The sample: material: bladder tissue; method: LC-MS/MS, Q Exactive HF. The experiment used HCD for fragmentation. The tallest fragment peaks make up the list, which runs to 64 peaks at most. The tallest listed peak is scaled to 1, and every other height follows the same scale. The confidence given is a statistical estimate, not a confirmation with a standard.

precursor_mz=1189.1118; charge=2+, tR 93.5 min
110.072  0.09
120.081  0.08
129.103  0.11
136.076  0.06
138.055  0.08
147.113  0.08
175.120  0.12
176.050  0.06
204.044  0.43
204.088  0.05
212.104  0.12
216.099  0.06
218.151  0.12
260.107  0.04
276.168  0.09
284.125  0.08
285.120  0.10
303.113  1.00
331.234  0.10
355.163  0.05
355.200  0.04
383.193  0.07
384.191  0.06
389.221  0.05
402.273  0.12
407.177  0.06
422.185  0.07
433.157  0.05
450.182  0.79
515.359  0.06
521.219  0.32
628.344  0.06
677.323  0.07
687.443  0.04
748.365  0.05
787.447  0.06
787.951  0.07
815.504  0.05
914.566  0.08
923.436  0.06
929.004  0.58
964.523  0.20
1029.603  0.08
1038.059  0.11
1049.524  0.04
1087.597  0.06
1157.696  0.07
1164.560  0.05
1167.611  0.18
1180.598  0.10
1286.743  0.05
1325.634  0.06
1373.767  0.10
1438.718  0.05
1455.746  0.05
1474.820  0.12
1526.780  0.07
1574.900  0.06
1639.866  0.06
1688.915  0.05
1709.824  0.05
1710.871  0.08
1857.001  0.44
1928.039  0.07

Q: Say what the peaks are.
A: 147.113 [y1 +K] | 218.151 [y2 +A] | 331.234 [y3 +L] | 402.273 [y4 +A] | 515.359 [y5 +L] | 687.443 [y7 +TA] | 815.504 [y8 +Q] | 914.566 [y9 +V] | 1029.603 [y10 +D] | 1157.696 [y11 +K] | 1286.743 [y12 +E] | 1373.767 [y13 +S] | 1474.820 [y14 +T] | 787.447 [y15++ +V] | 1688.915 [y16 +D] | 1857.001 [y18 +PA] | 929.004 [y18++] | 1928.039 [y19 +A] | 964.523 [y19++] | 1038.059 [y20++ +F] | 1087.597 [y21++ +V] | 204.044 [b1 +(carb)-C(cam)] | 303.113 [b2 +V] | 450.182 [b3 +F] | 521.219 [b4 +A] | 129.103 [y1-H2O] | 176.050 [a1] | 422.185 [a3] | 1180.598 [parent-NH3++] | 284.125 [internal PAD] | 355.163 [internal APAD] | 383.193 [internal PADV] | 120.081 [imm F] | 787.951 [y15++ iso1]

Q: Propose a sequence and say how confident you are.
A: (carb)-C(cam)VFAPADVTSEKDVQTALALAK [99%]

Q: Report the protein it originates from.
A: 3-hydroxyacyl-CoA dehydrogenase type-2 (HSD17B10, Q99714), residues 58 to 79.

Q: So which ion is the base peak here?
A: The signal at m/z 303.113 corresponds to b2, namely the first 2 residues (CV), charge 1+.